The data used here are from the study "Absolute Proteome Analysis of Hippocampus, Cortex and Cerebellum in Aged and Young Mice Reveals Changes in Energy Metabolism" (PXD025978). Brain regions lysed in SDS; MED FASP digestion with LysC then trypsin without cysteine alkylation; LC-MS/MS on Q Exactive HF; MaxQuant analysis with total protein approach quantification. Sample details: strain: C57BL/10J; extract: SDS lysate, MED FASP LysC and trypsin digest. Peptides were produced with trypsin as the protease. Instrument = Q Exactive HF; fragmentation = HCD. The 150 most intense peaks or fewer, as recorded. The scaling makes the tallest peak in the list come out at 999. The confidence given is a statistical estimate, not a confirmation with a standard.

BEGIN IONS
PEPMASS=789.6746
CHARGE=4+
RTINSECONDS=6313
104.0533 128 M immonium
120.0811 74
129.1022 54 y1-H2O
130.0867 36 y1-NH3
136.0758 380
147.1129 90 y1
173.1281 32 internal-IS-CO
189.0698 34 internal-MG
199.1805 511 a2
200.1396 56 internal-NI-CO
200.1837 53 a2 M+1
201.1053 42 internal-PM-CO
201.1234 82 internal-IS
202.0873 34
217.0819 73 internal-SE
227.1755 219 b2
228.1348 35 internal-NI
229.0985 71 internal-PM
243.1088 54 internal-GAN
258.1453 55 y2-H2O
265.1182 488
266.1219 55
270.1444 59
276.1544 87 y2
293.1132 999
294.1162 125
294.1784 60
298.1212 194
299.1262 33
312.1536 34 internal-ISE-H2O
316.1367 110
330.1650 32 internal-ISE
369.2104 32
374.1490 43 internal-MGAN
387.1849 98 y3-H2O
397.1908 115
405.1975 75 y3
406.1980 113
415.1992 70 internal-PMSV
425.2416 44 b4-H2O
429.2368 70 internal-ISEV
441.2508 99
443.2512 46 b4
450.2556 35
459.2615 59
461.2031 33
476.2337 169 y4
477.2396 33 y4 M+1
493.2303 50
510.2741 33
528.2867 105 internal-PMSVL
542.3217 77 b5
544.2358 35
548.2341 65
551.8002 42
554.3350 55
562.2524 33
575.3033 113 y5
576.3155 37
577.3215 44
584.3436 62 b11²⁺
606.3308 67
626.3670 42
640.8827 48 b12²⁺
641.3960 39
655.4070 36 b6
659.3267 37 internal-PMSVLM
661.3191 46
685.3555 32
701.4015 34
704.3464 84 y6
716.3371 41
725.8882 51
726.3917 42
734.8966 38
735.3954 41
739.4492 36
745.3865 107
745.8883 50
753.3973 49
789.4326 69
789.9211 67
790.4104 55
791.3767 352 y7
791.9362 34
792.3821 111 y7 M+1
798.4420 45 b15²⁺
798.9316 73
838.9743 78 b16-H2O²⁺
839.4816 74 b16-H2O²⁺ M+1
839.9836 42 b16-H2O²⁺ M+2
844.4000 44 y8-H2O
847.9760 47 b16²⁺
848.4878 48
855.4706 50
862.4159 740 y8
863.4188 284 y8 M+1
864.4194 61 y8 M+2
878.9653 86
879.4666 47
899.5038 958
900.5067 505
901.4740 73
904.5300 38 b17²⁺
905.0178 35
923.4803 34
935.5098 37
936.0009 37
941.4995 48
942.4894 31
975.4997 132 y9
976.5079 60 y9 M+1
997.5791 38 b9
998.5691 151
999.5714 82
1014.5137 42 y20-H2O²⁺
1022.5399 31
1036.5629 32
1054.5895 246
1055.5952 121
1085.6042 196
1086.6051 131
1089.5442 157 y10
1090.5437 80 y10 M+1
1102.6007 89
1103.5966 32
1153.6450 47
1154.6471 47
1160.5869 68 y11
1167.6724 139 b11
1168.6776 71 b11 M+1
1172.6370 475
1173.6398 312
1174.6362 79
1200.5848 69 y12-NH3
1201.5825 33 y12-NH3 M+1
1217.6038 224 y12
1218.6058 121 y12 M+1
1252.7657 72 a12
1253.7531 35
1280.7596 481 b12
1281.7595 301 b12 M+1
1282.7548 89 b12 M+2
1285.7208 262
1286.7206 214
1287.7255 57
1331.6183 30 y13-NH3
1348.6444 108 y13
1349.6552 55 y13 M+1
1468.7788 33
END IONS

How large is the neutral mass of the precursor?
The calculation (m/z − 1.00728) × 4 returns 3154.669 Da.

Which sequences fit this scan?
LISEVIGERLGIPMSVLMGANIASEVAEEK
Confidence: near certain

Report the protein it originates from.
Glycerol-3-phosphate dehydrogenase [NAD(+)], cytoplasmic (Gpd1, P13707), residues 131 to 160.